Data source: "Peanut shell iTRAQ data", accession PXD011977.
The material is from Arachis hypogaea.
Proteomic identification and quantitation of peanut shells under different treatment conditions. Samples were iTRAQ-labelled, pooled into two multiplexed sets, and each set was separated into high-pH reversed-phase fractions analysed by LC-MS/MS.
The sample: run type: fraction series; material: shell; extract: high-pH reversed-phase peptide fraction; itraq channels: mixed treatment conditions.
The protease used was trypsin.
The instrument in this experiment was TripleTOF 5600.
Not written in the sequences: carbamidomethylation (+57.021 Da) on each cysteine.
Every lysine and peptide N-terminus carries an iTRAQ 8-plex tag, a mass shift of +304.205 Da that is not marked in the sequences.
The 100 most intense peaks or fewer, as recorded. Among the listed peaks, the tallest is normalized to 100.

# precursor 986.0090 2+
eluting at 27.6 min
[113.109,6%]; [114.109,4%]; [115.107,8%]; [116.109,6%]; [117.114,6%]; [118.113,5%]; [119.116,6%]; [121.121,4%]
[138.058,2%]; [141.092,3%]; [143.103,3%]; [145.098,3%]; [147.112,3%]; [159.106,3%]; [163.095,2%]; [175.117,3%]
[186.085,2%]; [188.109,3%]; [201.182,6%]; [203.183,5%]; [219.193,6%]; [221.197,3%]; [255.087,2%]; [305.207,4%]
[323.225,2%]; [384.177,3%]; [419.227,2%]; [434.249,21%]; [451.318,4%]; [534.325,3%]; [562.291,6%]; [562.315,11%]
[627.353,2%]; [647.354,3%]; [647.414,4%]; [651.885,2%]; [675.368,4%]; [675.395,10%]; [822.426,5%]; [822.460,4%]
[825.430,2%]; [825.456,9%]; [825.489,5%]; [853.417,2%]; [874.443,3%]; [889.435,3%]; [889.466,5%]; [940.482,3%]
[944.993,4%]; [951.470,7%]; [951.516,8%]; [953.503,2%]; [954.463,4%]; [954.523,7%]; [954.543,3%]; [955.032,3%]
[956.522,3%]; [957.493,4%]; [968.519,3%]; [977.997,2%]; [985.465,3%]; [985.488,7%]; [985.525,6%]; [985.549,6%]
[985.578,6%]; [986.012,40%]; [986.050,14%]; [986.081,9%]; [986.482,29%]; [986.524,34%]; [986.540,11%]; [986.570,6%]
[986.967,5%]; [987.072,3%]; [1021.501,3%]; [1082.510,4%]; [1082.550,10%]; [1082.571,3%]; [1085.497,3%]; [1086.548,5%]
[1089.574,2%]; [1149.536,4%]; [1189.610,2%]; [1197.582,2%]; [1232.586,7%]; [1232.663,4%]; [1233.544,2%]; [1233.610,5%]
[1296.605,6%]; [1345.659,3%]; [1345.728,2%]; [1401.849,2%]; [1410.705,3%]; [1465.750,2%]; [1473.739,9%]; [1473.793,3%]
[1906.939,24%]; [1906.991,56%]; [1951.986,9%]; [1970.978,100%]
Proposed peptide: EQIFEMPTGGAAIM(+15.99)R
Probability: 0.99
PTMs: oxidation on M14; Monoisotopic mass: 1969.9908 Da; Cleavages seen: 8 of 14; Observed mass: 1970.003 Da
Marked peaks: tag reporter = 113.109, tag reporter = 114.109, tag reporter = 115.107, tag reporter = 116.109, tag reporter = 117.114, tag reporter = 118.113, tag reporter = 119.116, tag reporter = 121.121, y1+ = 175.117, b1+ = 434.249, a2+ = 534.325, b2+ = 562.315, y7-CH4SO+ = 627.353, a3+ = 647.414, b3+ = 675.395, b4+ = 822.460, y9-CH4SO+ = 825.456, y9+ = 889.466, b5+ = 951.516, b6+ = 1082.550, y11+ = 1149.536, y12+ = 1296.605, b11+ = 1465.750